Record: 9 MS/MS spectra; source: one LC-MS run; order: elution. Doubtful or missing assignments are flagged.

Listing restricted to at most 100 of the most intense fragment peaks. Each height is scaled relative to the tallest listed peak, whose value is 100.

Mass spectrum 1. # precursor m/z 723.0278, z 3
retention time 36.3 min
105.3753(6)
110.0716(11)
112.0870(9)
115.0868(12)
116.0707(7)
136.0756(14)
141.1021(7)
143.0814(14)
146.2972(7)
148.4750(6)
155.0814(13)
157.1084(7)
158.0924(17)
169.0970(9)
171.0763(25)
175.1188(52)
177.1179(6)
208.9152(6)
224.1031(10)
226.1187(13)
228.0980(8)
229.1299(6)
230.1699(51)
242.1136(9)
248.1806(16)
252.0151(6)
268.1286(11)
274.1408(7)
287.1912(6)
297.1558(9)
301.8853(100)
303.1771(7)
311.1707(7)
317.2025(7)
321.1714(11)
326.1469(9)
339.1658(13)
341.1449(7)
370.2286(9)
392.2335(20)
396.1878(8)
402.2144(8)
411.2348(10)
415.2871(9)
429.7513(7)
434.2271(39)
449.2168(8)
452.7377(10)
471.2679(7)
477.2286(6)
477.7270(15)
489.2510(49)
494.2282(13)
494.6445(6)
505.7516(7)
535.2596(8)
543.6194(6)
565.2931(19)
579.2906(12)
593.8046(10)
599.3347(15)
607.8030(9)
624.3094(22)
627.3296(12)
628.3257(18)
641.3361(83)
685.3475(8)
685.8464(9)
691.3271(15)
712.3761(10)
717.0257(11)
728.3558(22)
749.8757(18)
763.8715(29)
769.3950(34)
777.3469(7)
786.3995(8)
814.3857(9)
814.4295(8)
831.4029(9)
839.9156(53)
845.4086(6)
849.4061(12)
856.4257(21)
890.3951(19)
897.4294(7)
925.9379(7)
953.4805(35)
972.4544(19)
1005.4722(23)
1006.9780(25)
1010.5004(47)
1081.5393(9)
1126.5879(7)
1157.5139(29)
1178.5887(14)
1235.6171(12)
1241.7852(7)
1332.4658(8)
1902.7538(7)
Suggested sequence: [TMT6plex]-SGDRGETGPAGPSGAP[Oxidation]GPAGAR
Conf.: moderate, 75%
Not ruled out: another sequence or form (very low, 25%)
Peak annotations: {"y1": 175.12, "y3": 303.18, "y5": 471.27, "y7": 641.34, "y7++": 321.17, "y8": 712.38, "y9": 769.40, "y10": 856.43, "y11": 953.48, "y12": 1010.50, "y12++": 505.75, "y13": 1081.54, "y14": 1178.59, "y15": 1235.62, "y19++": 839.92, "y21++": 925.94, "b1": 317.20, "b3": 489.25, "b10++": 579.29, "b11++": 607.80, "b14++": 728.36, "b15++": 763.87, "b18++": 897.43, "y1-H2O": 157.11, "y1-NH3": 158.09, "y2-NH3": 229.13, "y7-NH3": 624.31, "b4-NH3": 628.33, "b5-NH3": 685.35, "b6-NH3": 814.39, "b8-NH3": 972.45, "b9-NH3++": 535.26, "b13-NH3++": 691.33, "precursor-H2O+++": 717.03, "int PA-CO": 141.10, "int P[Oxidation]G-CO": 143.08, "int GP": 155.08, "int PA": 169.10, "int P[Oxidation]G": 171.08, "int GPS-H2O": 224.10, "int GPA": 226.12, "int GPS": 242.11, "int P[Oxidation]GP": 268.13, "int PAGA": 297.16, "int AP[Oxidation]GP": 339.17, "int P[Oxidation]GPAG": 396.19, "imm(R-NH3)": 112.09, "tag ion": 230.17}

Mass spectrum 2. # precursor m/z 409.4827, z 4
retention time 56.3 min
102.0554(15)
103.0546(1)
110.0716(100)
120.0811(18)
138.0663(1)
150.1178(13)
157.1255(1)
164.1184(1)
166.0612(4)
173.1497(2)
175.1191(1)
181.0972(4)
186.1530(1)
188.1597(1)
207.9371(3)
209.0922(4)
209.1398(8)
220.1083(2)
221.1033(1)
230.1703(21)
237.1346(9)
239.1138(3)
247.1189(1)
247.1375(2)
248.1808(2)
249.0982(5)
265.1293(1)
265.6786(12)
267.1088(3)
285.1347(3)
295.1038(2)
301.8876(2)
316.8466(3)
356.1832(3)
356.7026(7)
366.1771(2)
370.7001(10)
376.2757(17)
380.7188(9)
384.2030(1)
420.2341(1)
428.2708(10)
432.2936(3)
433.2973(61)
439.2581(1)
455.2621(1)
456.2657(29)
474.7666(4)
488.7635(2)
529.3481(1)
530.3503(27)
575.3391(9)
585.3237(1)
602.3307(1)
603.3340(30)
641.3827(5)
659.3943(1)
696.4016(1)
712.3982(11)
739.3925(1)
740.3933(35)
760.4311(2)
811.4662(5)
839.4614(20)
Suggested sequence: [TMT6plex]-PEFHVHEPGK[TMT6plex]
Conf.: very high, 99%
Theoretical neutral mass: 1633.8982 Da | Share of listed intensity explained: 85% | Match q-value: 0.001
Peak annotations: {"y1": 376.28, "y2": 433.30, "y3": 530.35, "y3++": 265.68, "y4": 659.39, "b2": 456.27, "b3": 603.33, "b4": 740.39, "b4++": 370.70, "b5": 839.46, "b5++": 420.23, "b6++": 488.76, "y4-H2O": 641.38, "y6-H2O++": 439.26, "b3-H2O": 585.32, "a2": 428.27, "a3": 575.34, "a4": 712.40, "a5": 811.47, "int HV-CO": 209.14, "int HV": 237.13, "int HE-CO": 239.11, "int HE-H2O": 249.10, "int HE": 267.11, "int FH": 285.13, "int VHE": 366.18, "int FHV": 384.20, "imm(E)": 102.06, "imm(H)": 110.07, "imm(F)": 120.08, "tag ion": 230.17}

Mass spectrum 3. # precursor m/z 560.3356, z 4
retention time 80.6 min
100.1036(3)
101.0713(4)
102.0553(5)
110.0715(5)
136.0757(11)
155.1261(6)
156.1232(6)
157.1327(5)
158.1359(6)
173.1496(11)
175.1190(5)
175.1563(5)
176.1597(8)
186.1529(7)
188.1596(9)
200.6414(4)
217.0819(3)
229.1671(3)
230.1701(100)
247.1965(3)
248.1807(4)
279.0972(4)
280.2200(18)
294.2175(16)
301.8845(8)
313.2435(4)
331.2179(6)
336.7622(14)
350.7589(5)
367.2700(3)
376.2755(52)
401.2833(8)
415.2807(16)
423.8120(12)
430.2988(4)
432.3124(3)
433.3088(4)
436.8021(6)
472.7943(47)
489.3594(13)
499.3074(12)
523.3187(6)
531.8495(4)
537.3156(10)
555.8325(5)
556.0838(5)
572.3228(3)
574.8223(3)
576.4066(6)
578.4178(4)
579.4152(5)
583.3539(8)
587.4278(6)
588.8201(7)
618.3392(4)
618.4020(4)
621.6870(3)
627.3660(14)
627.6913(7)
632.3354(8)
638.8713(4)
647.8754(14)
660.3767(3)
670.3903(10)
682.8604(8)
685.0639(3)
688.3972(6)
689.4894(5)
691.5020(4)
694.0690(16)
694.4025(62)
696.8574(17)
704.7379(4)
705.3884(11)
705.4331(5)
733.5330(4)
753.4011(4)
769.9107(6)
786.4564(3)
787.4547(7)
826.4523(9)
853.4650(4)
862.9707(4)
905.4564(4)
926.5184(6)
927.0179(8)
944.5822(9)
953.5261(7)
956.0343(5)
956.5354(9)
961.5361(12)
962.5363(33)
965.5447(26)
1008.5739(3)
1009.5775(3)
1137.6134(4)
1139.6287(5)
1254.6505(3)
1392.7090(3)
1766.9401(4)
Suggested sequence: [TMT6plex]-K[TMT6plex]LEDECSELK[TMT6plex]K[TMT6plex]
Conf.: very high, 99%
Theoretical neutral mass: 2237.3112 Da | Share of listed intensity explained: 42% | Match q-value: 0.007
Peak annotations: {"y1": 376.28, "y2": 733.53, "y2++": 367.27, "y3++": 423.81, "y5++": 531.85, "y6++": 583.35, "y7++": 647.88, "y8++": 705.39, "y9++": 769.91, "y10++": 826.45, "b1": 587.43, "b1++": 294.22, "b2++": 350.76, "b3++": 415.28, "b4": 944.58, "b4++": 472.79, "b5++": 537.32, "b6++": 588.82, "b7++": 632.34, "b8": 1392.71, "b8++": 696.86, "b9++": 753.40, "b10+++": 621.69, "y7-H2O++": 638.87, "precursor-H2O++++": 555.83, "precursor-NH3++++": 556.08, "imm(E)": 102.06, "tag ion": 230.17}

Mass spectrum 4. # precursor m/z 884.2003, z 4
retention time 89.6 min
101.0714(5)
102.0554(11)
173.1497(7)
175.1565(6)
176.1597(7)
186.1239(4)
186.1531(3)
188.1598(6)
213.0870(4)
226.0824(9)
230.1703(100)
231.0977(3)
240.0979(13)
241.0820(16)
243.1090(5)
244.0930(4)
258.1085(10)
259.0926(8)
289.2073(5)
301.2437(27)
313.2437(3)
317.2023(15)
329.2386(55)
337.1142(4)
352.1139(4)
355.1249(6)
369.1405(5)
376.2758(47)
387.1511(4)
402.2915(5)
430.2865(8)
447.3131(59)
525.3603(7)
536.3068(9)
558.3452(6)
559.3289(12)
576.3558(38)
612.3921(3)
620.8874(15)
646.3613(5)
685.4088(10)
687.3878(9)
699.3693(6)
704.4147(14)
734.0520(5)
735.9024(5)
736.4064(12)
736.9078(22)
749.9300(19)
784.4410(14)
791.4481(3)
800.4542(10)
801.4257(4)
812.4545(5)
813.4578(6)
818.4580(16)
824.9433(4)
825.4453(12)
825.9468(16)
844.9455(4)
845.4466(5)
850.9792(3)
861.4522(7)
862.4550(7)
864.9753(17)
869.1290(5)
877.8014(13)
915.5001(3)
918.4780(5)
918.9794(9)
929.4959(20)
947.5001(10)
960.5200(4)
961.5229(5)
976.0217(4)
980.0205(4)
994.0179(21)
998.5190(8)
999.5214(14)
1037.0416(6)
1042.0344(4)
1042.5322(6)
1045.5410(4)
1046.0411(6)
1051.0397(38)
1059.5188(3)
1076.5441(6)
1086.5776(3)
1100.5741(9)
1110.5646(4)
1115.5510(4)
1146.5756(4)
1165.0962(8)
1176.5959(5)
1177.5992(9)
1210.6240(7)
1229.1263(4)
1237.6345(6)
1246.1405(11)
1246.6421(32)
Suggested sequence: [TMT6plex]-VPVSGDVK[TMT6plex]EETEEENVEQEENQEAK[TMT6plex] with an M+1 precursor
Conf.: very high, 99%
Theoretical neutral mass: 3531.7673 Da | Share of listed intensity explained: 65% | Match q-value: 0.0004
Peak annotations: {"y1": 376.28, "y2": 447.31, "y3": 576.36, "y4": 704.41, "y5": 818.46, "y6": 947.50, "y7": 1076.54, "b1": 329.24, "b3": 525.36, "b4": 612.39, "b6": 784.44, "b8++": 620.89, "b9++": 685.41, "b10++": 749.93, "b11++": 800.45, "b12++": 864.98, "b13++": 929.50, "b14++": 994.02, "b15++": 1051.04, "b16++": 1100.57, "b17++": 1165.10, "b18++": 1229.13, "y2-NH3": 430.29, "y3-H2O": 558.35, "y3-NH3": 559.33, "y4-NH3": 687.39, "y5-NH3": 801.43, "y7-NH3": 1059.52, "b11-H2O++": 791.45, "b15-H2O++": 1042.03, "b15-NH3++": 1042.53, "a1": 301.24, "int ET-H2O": 213.09, "int EN-H2O": 226.08, "int ET": 231.10, "int EQ-H2O": 240.10, "int EE-H2O": 241.08, "int NQ": 243.11, "int EN": 244.09, "int EQ": 258.11, "int EE": 259.09, "int EQE-H2O": 369.14, "int EQE": 387.15, "imm(Q)": 101.07, "imm(E)": 102.06, "tag ion": 230.17}

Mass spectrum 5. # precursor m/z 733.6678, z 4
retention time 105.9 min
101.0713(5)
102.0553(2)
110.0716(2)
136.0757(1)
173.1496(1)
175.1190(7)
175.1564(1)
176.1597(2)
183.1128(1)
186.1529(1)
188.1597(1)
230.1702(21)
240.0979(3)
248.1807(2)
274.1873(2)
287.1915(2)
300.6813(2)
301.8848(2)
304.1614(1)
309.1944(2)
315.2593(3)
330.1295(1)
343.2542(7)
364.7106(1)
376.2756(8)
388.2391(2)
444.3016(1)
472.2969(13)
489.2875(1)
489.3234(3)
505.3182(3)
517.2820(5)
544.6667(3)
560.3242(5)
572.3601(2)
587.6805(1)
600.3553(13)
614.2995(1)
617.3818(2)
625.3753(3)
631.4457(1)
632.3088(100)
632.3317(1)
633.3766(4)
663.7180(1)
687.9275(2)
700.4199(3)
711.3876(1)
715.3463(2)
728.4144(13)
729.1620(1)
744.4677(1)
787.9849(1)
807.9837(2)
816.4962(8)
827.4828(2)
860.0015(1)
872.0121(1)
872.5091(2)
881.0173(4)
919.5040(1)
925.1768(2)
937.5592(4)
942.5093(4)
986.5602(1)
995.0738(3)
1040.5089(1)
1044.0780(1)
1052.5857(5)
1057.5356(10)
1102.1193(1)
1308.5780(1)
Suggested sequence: [TMT6plex]-LEQQVDDLEGSLEQEK[TMT6plex]K[TMT6plex]VR with an M+1 precursor
Conf.: very high, 99%
Theoretical neutral mass: 2929.6329 Da | Share of listed intensity explained: 48% | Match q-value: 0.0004
Peak annotations: {"y1": 175.12, "y2": 274.19, "y3": 631.45, "y7++": 687.93, "y8++": 744.47, "y9++": 787.98, "y10++": 816.50, "y10+++": 544.67, "y11++": 881.02, "y11+++": 587.68, "y12++": 937.56, "y12+++": 625.38, "y13++": 995.07, "y13+++": 663.72, "y14++": 1052.59, "y15++": 1102.12, "b1": 343.25, "b2": 472.30, "b3": 600.36, "b4": 728.41, "b5": 827.48, "b6": 942.51, "b7": 1057.54, "y10-NH3++": 807.98, "y11-H2O++": 872.01, "y11-NH3++": 872.51, "y13-NH3++": 986.56, "y14-NH3++": 1044.08, "b4-NH3": 711.39, "b7-NH3": 1040.51, "a1": 315.26, "a2": 444.30, "a3": 572.36, "a4": 700.42, "precursor-NH3++++": 729.16, "int VDD": 330.13, "imm(Q)": 101.07, "imm(E)": 102.06, "tag ion": 230.17}

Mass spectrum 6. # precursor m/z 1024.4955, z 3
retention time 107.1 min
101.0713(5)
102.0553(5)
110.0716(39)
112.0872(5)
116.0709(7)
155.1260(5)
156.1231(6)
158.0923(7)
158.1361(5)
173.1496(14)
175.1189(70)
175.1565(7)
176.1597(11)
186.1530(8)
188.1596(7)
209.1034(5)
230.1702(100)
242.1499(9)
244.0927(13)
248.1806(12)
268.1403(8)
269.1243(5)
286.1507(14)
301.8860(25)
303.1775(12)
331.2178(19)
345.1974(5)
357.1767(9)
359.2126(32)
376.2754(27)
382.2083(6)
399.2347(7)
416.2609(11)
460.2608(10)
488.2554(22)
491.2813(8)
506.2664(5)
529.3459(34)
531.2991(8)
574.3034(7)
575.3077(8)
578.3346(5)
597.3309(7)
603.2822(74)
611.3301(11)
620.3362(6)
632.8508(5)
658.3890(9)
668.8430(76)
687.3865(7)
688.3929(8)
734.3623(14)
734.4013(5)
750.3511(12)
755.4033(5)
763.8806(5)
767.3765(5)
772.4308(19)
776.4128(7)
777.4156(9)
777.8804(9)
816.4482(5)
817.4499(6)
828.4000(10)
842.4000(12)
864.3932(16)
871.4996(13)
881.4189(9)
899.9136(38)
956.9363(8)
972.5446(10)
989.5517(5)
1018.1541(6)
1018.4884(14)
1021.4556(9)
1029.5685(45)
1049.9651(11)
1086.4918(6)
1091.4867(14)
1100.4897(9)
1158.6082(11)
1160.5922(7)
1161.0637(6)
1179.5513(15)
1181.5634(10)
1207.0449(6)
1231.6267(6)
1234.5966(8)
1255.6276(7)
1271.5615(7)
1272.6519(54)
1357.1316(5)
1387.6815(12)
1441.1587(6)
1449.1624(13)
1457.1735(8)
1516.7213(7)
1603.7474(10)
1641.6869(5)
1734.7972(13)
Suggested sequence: [TMT6plex]-EEDFNK[TMT6plex]DMSEDNEGTVNELLQR with an M+1 precursor
Conf.: very high, 99%
Theoretical neutral mass: 3069.4603 Da | Share of listed intensity explained: 70% | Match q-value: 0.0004
Peak annotations: {"y1": 175.12, "y2": 303.18, "y3": 416.26, "y4": 529.35, "y5": 658.39, "y6": 772.43, "y7": 871.50, "y8": 972.54, "y9": 1029.57, "y10": 1158.61, "y11": 1272.65, "y12": 1387.68, "y13": 1516.72, "y14": 1603.75, "y15": 1734.80, "y18++": 1161.06, "y19++": 1234.60, "b1": 359.21, "b2": 488.26, "b3": 603.28, "b4": 750.35, "b5": 864.39, "b6++": 611.33, "b7++": 668.84, "b8++": 734.36, "b9++": 777.88, "b10++": 842.40, "b11++": 899.91, "b12++": 956.94, "b13++": 1021.46, "b14++": 1049.97, "b15++": 1100.49, "b17++": 1207.04, "b18++": 1271.56, "y1-NH3": 158.09, "y2-NH3": 286.15, "y3-NH3": 399.23, "y6-NH3": 755.40, "y11-NH3": 1255.63, "b15-H2O++": 1091.49, "a1": 331.22, "a2": 460.26, "precursor-H2O+++": 1018.15, "precursor-NH3+++": 1018.49, "int LQ": 242.15, "int NE": 244.09, "int NEL": 357.18, "int DFNK[TMT6plex]": 734.40, "imm(Q)": 101.07, "imm(E)": 102.06, "imm(R-NH3)": 112.09, "tag ion": 230.17}

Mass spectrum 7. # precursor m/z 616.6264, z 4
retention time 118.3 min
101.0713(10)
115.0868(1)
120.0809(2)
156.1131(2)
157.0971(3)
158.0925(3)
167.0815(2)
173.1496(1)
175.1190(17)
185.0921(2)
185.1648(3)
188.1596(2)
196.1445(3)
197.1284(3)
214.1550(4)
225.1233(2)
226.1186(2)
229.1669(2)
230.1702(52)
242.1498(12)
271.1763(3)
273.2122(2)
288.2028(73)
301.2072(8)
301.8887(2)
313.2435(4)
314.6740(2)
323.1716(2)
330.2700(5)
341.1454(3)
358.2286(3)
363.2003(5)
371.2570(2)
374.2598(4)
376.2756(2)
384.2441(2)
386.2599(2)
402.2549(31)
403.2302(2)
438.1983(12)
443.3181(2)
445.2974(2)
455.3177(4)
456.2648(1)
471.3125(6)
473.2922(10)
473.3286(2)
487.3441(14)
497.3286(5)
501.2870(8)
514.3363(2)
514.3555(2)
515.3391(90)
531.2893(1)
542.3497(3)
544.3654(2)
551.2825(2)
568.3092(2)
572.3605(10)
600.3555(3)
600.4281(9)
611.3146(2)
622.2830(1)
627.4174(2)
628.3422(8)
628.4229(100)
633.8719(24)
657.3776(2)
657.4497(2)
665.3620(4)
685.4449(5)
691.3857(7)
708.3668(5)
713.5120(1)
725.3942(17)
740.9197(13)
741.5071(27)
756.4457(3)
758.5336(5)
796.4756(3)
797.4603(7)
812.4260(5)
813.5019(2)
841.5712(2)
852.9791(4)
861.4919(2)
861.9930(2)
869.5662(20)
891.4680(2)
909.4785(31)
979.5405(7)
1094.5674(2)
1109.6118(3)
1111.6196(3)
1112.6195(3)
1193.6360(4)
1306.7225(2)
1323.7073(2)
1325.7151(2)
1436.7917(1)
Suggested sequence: [TMT6plex]-ATLILQIVDK[TMT6plex]PSPPQDIR with an M+1 precursor
Conf.: very high, 99%
Theoretical neutral mass: 2461.4674 Da | Share of listed intensity explained: 85% | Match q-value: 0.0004
Peak annotations: {"y1": 175.12, "y2": 288.20, "y3": 403.23, "y4": 531.29, "y5": 628.34, "y5++": 314.67, "y6": 725.39, "y6++": 363.20, "y7": 812.43, "y8": 909.48, "y9++": 633.87, "y10++": 691.39, "y11++": 740.92, "y12++": 797.46, "y13++": 861.49, "b1": 301.21, "b2": 402.25, "b3": 515.34, "b4": 628.42, "b5": 741.51, "b6": 869.57, "y1-NH3": 158.09, "y2-NH3": 271.18, "y5-NH3": 611.31, "y6-NH3": 708.37, "y8-H2O": 891.47, "y13-NH3++": 852.98, "b2-H2O": 384.24, "b3-H2O": 497.33, "a1": 273.21, "a2": 374.26, "a3": 487.34, "a4": 600.43, "a5": 713.51, "a6": 841.57, "int PS-CO": 157.10, "int PS-H2O": 167.08, "int PS": 185.09, "int LQ-CO": 214.16, "int PQ": 226.12, "int LQ": 242.15, "int PPQ": 323.17, "int PQD": 341.15, "int PPQD": 438.20, "int DK[TMT6plex]-CO": 445.30, "int K[TMT6plex]P": 455.32, "int DK[TMT6plex]": 473.29, "int K[TMT6plex]PS": 542.35, "int PPQDI": 551.28, "int VDK[TMT6plex]": 572.36, "int PSPPQD": 622.28, "int DK[TMT6plex]PS": 657.38, "int IVDK[TMT6plex]": 685.44, "imm(Q)": 101.07, "tag ion": 230.17, "y13++ isotope": 861.99}

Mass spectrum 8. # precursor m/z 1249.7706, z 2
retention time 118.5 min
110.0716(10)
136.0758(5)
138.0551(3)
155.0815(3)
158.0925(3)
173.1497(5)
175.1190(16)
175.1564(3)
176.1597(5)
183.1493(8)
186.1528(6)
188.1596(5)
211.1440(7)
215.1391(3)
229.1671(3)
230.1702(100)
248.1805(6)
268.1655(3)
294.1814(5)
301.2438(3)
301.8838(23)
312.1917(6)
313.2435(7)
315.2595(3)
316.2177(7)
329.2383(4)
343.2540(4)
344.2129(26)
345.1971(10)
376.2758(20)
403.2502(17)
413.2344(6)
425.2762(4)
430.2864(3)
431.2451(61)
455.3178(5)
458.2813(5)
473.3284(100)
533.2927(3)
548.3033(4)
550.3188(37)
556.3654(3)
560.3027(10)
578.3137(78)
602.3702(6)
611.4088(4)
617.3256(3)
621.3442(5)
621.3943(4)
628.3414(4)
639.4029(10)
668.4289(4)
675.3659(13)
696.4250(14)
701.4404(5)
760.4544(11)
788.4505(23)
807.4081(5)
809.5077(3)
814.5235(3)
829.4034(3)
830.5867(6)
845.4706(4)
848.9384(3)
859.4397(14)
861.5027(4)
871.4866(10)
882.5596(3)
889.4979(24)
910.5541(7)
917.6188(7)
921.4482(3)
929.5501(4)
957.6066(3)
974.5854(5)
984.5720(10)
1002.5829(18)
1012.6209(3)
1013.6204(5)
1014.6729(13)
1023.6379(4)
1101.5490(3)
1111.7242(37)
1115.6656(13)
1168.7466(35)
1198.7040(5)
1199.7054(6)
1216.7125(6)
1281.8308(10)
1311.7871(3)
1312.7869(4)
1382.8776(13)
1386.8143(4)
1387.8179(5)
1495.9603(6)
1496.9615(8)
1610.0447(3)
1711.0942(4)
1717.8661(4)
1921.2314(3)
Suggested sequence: [TMT6plex]-NSFPITIITLGPPSK[TMT6plex]PK[TMT6plex] with an M+1 precursor
Conf.: very high, 99%
Theoretical neutral mass: 2496.5288 Da | Share of listed intensity explained: 75% | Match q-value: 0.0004
Peak annotations: {"y1": 376.28, "y2": 473.33, "y3": 830.59, "y4": 917.62, "y5": 1014.67, "y6": 1111.72, "y7": 1168.75, "y8": 1281.83, "y9": 1382.88, "y10": 1495.96, "b1": 344.21, "b2": 431.25, "b3": 578.31, "b4": 675.37, "b5": 788.45, "b6": 889.50, "b7": 1002.58, "b8": 1115.67, "b9": 1216.71, "b11": 1386.81, "y2-H2O": 455.32, "b2-H2O": 413.23, "b3-H2O": 560.30, "b6-H2O": 871.49, "b7-H2O": 984.57, "b9-H2O": 1198.70, "b10-H2O": 1311.79, "a1": 316.22, "a2": 403.25, "a3": 550.32, "a5": 760.45, "a6": 861.50, "a7": 974.59, "int GP": 155.08, "int PI-CO": 183.15, "int PI": 211.14, "int IT": 215.14, "int LGP": 268.17, "int PIT-H2O": 294.18, "int PIT": 312.19, "int PITI": 425.28, "int PPSK[TMT6plex]": 639.40, "tag ion": 230.17, "b9-H2O isotope": 1199.71, "b10-H2O isotope": 1312.79, "b11 isotope": 1387.82, "y10 isotope": 1496.96}

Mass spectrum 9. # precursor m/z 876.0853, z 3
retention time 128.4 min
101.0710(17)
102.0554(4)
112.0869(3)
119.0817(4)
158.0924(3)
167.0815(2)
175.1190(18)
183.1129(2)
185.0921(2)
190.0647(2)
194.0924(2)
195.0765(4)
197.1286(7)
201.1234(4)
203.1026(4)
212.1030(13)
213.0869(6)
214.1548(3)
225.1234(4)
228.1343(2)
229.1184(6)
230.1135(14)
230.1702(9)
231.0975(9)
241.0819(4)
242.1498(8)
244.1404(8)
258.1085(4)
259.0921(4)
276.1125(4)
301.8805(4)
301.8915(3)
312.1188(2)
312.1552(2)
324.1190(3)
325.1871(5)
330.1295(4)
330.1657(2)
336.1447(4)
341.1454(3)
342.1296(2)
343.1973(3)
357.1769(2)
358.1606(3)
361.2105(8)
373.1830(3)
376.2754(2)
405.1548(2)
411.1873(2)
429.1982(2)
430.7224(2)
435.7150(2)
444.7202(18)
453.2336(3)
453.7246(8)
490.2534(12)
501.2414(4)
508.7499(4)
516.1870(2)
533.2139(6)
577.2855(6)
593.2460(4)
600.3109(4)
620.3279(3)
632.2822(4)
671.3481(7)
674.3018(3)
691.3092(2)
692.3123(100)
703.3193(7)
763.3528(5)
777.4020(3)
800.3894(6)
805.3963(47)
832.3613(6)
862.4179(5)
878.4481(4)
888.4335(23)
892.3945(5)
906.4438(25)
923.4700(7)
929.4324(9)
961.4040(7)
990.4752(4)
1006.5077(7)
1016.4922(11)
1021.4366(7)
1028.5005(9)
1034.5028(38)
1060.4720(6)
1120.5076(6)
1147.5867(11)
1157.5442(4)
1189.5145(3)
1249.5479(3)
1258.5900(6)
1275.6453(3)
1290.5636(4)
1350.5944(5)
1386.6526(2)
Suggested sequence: [TMT6plex]-MESDLTQLQTEVEEAVQ[Deamidated]EC[Carbamidomethyl]R with an M+1 precursor
Conf.: high, 85%
Not ruled out: [TMT6plex]-MESDLTQLQTEVEEAVQEC[Carbamidomethyl]R with an M+2 precursor (very low, 5%)
Theoretical neutral mass: 2624.2149 Da | Share of listed intensity explained: 64%
Peak annotations (first sequence): {"y1": 175.12, "y10": 1249.55, "y11": 1350.59, "b1": 361.21, "b2": 490.25, "b3": 577.29, "b4": 692.31, "b5": 805.40, "b6": 906.44, "b7": 1034.50, "b8": 1147.59, "b9": 1275.65, "y1-NH3": 158.09, "b4-H2O": 674.30, "b6-H2O": 888.43, "b7-H2O": 1016.49, "a5": 777.40, "a6": 878.45, "a7": 1006.51, "int DL-CO": 201.12, "int TE-CO": 203.10, "int TQ-H2O": 212.10, "int TE-H2O": 213.09, "int QL-CO": 214.15, "int DL": 229.12, "int TQ": 230.11, "int TE": 231.10, "int EE-H2O": 241.08, "int QL": 242.15, "int EE": 259.09, "int EEA-H2O": 312.12, "int DLT-H2O": 312.16, "int LTQ-H2O": 325.19, "int EEA": 330.13, "int DLT": 330.17, "int LTQ": 343.20, "int EVE": 358.16, "int VEEA": 429.20, "imm(Q)": 101.07, "imm(E)": 102.06, "imm(R-NH3)": 112.09, "tag ion": 230.17}

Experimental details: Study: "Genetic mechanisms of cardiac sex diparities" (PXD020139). The sample comes from Mus musculus. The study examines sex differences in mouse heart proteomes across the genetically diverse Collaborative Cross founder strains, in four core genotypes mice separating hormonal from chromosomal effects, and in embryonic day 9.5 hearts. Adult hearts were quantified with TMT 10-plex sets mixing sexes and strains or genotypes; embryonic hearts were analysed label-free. Conditions of this sample: material: heart; mixed conditions: sexes and strains or genotypes in one TMT set; fraction: 3. The digestion used trypsin. Spectra were acquired by HCD fragmentation; the instrument was Q Exactive HF.